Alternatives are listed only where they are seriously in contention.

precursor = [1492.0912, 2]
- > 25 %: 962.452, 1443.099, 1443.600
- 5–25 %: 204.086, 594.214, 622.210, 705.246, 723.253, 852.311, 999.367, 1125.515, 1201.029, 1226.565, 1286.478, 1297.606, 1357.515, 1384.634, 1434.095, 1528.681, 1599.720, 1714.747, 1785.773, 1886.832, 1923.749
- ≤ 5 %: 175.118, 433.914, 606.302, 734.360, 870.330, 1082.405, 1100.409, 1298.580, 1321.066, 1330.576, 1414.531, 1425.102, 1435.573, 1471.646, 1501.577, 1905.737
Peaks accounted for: {"y1": 175.118, "y5": 606.302, "y6": 734.360, "y8": 962.452, "y9": 1125.515, "y10": 1226.565, "y11": 1297.606, "y12": 1384.634, "y14": 1528.681, "y15": 1599.720, "y16": 1714.747, "y17": 1785.773, "y18": 1886.832, "y22++": 1201.029, "y24-H2O++": 1321.066, "b5-H3PO4": 622.210, "b6-H3PO4": 723.253, "b7-H3PO4": 870.330, "b8-H3PO4": 999.367, "b9-H3PO4": 1100.409, "b11-H3PO4": 1286.478, "b12-H3PO4": 1357.515, "b13-H3PO4": 1414.531, "b14-H3PO4": 1501.577, "b18-H3PO4": 1923.749, "prec-H3PO4++": 1443.099, "prec-H3PO4++ M+1": 1443.600}
ID: [Acetyl]-S[Phospho]DEEHTFETADAGSSATYPMQC[Carbamidomethyl]SALR - fairly high; alternatively [Acetyl]-SDEEHT[Phospho]FETADAGSSATYPMQC[Carbamidomethyl]SALR - very low
Share of listed intensity explained: 84% | Backbone bonds with an ion: 14 of 25 | Neutral mass: 2982.168 Da | Residues whose order the peaks leave open: S1-E4, H5-E8, G13-S14, P19-M20, C22-L25

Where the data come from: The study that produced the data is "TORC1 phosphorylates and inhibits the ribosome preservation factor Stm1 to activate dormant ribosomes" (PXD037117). Organisms in this study: Saccharomyces cerevisiae and Homo sapiens. Note that the instrument was Orbitrap Fusion Lumos.